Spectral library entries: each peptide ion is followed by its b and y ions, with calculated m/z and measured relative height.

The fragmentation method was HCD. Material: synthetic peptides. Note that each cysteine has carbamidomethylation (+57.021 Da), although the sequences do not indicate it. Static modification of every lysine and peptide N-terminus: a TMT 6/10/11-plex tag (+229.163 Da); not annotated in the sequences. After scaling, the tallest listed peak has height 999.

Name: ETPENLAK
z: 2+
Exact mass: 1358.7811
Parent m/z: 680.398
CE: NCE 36
| m/z | intensité | attribution |
| ---: | ---: | ---: |
| 359.213 | 729 | b1+ |
| 376.276 | 529 | y1+ |
| 447.313 | 340 | y2+ |
| 460.260 | 719 | b2+ |
| 501.295 | 20 | y7++ |
| 560.397 | 140 | y3+ |
| 674.440 | 240 | y4+ |
| 686.356 | 160 | b4+ |
| 800.399 | 250 | b5+ |
| 803.482 | 30 | y5+ |
| 900.535 | 999 | y6+ |
| 913.483 | 230 | b6+ |
| 984.520 | 200 | b7+ |
| 1001.583 | 340 | y7+ |
$$$$

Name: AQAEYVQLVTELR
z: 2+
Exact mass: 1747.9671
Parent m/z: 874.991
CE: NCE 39
| m/z | intensité | attribution |
| ---: | ---: | ---: |
| 175.119 | 929 | y1+ |
| 288.203 | 639 | y2+ |
| 301.207 | 769 | b1+ |
| 417.246 | 80 | y3+ |
| 429.266 | 809 | b2+ |
| 500.303 | 370 | b3+ |
| 518.293 | 160 | y4+ |
| 617.362 | 160 | y5+ |
| 625.343 | 190 | y10++ |
| 629.346 | 939 | b4+ |
| 730.446 | 130 | y6+ |
| 792.409 | 999 | b5+ |
| 858.504 | 220 | y7+ |
| 891.477 | 569 | b6+ |
| 957.573 | 130 | y8+ |
| 1019.536 | 659 | b7+ |
| 1120.636 | 230 | y9+ |
| 1132.620 | 210 | b8+ |
| 1231.688 | 90 | b9+ |
| 1249.679 | 140 | y10+ |
| 1320.716 | 200 | y11+ |
| 1448.774 | 170 | y12+ |
| 1574.863 | 80 | b12+ |
$$$$

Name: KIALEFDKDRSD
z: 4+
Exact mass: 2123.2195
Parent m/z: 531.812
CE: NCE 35
| m/z | intensité | attribution |
| ---: | ---: | ---: |
| 134.045 | 40 | y1+ |
| 221.077 | 90 | y2+ |
| 294.218 | 270 | b1++ |
| 350.760 | 160 | b2++ |
| 377.178 | 490 | y3+ |
| 386.278 | 360 | b3++ |
| 425.235 | 859 | y5++ |
| 442.820 | 230 | b4++ |
| 507.342 | 599 | b5++ |
| 545.015 | 180 | b8+++ |
| 556.283 | 350 | y7++ |
| 580.876 | 60 | b6++ |
| 583.357 | 999 | b9+++ |
| 620.804 | 80 | y8++ |
| 638.389 | 719 | b7++ |
| 677.346 | 190 | y9++ |
| 712.865 | 230 | y10++ |
| 769.407 | 190 | y11++ |
$$$$

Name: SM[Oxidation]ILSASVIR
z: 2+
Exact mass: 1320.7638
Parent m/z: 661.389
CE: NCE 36
| m/z | intensité | attribution |
| ---: | ---: | ---: |
| 175.119 | 999 | y1+ |
| 288.203 | 120 | y2+ |
| 317.202 | 300 | b1+ |
| 387.271 | 30 | y3+ |
| 464.238 | 130 | b2+ |
| 474.303 | 30 | y4+ |
| 545.341 | 100 | y5+ |
| 577.322 | 140 | b3+ |
| 632.373 | 250 | y6+ |
| 690.406 | 120 | b4+ |
| 745.457 | 270 | y7+ |
| 777.438 | 110 | b5+ |
| 848.475 | 130 | b6+ |
| 858.541 | 330 | y8+ |
| 935.507 | 250 | b7+ |
| 1005.576 | 40 | y9+ |
| 1034.575 | 130 | b8+ |
$$$$

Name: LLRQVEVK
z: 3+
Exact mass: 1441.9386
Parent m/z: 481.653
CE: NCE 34
| m/z | intensité | attribution |
| ---: | ---: | ---: |
| 238.176 | 30 | y2++ |
| 306.723 | 599 | b3++ |
| 343.254 | 190 | b1+ |
| 370.753 | 190 | b4++ |
| 376.276 | 869 | y1+ |
| 420.287 | 80 | b5++ |
| 456.338 | 250 | b2+ |
| 475.344 | 999 | y2+ |
| 484.808 | 619 | b6++ |
| 494.311 | 90 | y6++ |
| 534.342 | 140 | b7++ |
| 550.853 | 210 | y7++ |
| 604.387 | 699 | y3+ |
| 612.439 | 120 | b3+ |
| 703.455 | 280 | y4+ |
| 831.514 | 140 | y5+ |
| 968.609 | 50 | b6+ |
| 1067.677 | 20 | b7+ |
$$$$

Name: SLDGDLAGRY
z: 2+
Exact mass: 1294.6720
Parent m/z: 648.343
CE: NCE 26
| m/z | intensité | attribution |
| ---: | ---: | ---: |
| 182.081 | 40 | y1+ |
| 317.202 | 80 | b1+ |
| 395.204 | 20 | y3+ |
| 430.286 | 70 | b2+ |
| 466.241 | 30 | y4+ |
| 545.313 | 699 | b3+ |
| 557.806 | 450 | b9++ |
| 579.325 | 909 | y5+ |
| 602.335 | 30 | b4+ |
| 694.352 | 20 | y6+ |
| 717.362 | 999 | b5+ |
| 751.373 | 699 | y7+ |
| 830.446 | 170 | b6+ |
| 866.400 | 70 | y8+ |
| 901.483 | 140 | b7+ |
| 958.504 | 70 | b8+ |
| 979.484 | 80 | y9+ |
$$$$